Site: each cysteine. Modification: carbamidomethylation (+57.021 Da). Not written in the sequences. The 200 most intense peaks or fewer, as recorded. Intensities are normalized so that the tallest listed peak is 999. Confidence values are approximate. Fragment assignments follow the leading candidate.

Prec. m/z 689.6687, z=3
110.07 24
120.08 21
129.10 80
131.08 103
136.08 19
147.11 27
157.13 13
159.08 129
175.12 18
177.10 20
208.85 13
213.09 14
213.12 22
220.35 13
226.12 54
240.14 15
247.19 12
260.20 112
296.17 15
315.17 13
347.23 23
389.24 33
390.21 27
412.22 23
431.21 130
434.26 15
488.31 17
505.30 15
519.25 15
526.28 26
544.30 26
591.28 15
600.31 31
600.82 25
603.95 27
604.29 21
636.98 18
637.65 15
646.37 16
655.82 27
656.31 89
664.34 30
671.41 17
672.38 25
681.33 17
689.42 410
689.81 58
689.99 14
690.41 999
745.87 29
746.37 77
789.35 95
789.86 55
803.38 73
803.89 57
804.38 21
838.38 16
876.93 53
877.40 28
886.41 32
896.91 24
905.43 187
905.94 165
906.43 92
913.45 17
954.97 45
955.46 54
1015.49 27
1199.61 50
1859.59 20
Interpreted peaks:
175.12 y1
390.21 y3
519.25 y4
656.31 y5
913.45 y7
1199.61 y10
600.31 y10^2
664.34 y11^2
745.87 y12^2
803.38 y13^2
876.93 y14^2
905.43 y15^2
603.95 y15^3
954.97 y16^2
636.98 y16^3
159.08 b2
315.17 b4
655.82 y11-NH3^2
896.91 y15-NH3^2
240.14 b3-H2O
131.08 a2
110.07 H immonium
120.08 F immonium
136.08 Y immonium
600.82 y10^2 isotope
604.29 y15^3 isotope
803.89 y13^2 isotope
905.94 y15^2 isotope
Proposed peptides:
1) SAVGFDYQGKTEKHESQR | 99%
Modified residues: none; Chemical formula: C88H135N27O31; Precursor mass error: +1.2 ppm; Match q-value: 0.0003; Source protein: Src substrate cortactin (CTTN, Q14247); Location: 172-189; Organism: Homo sapiens; Precursor neutral mass: 2065.984 Da

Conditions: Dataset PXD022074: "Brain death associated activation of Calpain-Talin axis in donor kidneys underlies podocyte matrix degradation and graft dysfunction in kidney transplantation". The biological source of the sample is Homo sapiens. Sample details: run type: fraction series; material: kidney cortex biopsy, pooled; fraction: gel slice 10. Protein digestion was performed with trypsin. Instrument of acquisition: Q Exactive HF.